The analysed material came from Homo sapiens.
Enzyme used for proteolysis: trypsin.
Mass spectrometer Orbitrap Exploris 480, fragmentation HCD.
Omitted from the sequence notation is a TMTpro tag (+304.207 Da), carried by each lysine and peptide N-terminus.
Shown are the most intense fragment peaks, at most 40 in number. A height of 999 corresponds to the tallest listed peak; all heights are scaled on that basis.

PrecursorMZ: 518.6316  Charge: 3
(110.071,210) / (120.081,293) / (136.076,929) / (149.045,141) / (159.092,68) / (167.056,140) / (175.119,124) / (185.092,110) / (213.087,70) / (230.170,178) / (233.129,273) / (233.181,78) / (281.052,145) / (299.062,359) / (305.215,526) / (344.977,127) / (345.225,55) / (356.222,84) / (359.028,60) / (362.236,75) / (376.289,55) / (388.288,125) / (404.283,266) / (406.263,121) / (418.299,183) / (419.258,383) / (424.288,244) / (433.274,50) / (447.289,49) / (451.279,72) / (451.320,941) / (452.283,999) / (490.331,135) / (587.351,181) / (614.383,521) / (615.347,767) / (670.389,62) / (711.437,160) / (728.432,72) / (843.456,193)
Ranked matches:
#1 FYIDPYK | 99%
Modifications: only the fixed ones; Elemental formula: C64[13C]14H114N10[15N]4O18; Monoisotopic mass: 1552.8787 Da; Mass error: -3.7 ppm; Bond coverage: 6 of 6; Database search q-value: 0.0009; Species: Homo sapiens; Observed mass: 1552.873 Da
Marked peaks: imm(F) (120.081), imm(Y) (136.076), int(DP-CO) (185.092), int(DP) (213.087), tag ion (305.215), y3^2+ (356.222), a1 (424.288), y1 (451.320), b1 (452.283), a2 (587.351), y2 (614.383), b2 (615.347), y3 (711.437), b3 (728.432), b4 (843.456)